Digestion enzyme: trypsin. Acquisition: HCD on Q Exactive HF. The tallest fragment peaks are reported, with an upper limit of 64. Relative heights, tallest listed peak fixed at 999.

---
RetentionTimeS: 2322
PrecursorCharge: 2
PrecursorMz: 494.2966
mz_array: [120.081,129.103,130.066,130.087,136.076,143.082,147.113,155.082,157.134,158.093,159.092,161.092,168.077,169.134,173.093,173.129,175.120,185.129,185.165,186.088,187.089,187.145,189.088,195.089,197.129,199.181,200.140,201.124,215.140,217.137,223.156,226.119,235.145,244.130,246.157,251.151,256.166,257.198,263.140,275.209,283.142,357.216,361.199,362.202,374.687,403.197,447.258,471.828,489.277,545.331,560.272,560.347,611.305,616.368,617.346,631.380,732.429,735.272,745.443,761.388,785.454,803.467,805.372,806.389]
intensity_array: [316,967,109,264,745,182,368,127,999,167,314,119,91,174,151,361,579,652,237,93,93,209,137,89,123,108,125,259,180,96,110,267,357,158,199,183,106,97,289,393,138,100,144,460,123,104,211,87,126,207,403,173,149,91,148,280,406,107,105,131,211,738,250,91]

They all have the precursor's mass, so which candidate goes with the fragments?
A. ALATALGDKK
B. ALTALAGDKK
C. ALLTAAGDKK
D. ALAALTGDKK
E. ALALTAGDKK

A = ALATALGDKK.

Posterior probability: 0.99
Assignments:
129.103	y1-H2O
130.087	y1-NH3
147.113	y1
157.134	a2
185.129	b2
226.119	ATA-H2O internal
244.130	ATA internal
256.166	b3
257.198	y2-H2O
275.209	y2
357.216	b4
447.258	y4
560.347	y5
631.380	y6
732.429	y7
785.454	y8-H2O
803.467	y8